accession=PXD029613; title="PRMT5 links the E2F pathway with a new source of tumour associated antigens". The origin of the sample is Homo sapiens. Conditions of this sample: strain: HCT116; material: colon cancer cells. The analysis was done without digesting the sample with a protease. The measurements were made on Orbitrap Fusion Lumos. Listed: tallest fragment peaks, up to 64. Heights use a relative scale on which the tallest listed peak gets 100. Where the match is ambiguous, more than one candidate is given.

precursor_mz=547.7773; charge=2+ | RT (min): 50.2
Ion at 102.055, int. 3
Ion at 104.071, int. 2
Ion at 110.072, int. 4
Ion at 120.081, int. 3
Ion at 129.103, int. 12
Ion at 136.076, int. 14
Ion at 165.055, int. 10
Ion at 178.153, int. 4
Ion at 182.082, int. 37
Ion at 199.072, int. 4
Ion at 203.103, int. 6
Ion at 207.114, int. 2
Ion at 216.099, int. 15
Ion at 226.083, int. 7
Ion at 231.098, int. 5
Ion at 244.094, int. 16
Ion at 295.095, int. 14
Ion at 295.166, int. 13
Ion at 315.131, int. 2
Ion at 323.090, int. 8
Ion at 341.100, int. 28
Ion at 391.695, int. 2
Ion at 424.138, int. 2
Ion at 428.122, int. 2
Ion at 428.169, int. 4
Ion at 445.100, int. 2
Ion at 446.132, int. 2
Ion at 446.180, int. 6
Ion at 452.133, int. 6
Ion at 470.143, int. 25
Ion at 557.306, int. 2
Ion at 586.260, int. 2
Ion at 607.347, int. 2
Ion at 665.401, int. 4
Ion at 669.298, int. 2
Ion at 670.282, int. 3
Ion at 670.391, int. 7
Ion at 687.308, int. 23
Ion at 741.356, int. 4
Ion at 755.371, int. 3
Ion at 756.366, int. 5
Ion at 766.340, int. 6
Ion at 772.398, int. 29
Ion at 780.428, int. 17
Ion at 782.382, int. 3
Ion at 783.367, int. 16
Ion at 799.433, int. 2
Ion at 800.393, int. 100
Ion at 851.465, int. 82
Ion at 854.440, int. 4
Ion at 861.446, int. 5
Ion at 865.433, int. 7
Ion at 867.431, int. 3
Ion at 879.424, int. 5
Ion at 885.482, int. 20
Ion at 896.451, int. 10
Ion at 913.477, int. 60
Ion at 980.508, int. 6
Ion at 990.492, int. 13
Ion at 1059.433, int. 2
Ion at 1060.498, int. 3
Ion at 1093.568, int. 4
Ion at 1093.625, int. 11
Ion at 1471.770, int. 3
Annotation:
y1 +Y	182.08
y2 +I	295.17
y5 +RTL	665.40
y6 +D	780.43
y7 +A	851.47
y8 +E	980.51
b2 +NE	244.09
b3 +A	315.13
b5 +DR	586.26
b6 +T	687.31
b7 +L	800.39
b8 +I	913.48
b2-H2O	226.08
b6-H2O	669.30
b6-NH3	670.28
b7-H2O	782.38
b7-NH3	783.37
b7-H2O(2+)	391.70
b8-NH3	896.45
a2	216.10
a7	772.40
a8	885.48
immonium E	102.06
immonium Y	136.08
Potential peptides:
1) NEADRTLIY [secure]
Elemental formula: C47H75N13O17 | Calculated monoisotopic mass: 1093.5404 Da | Protein: Actin-related protein 2/3 complex subunit 3 (ARPC3, O15145) | Protein positions: 62-70 | Measured neutral mass: 1093.540 Da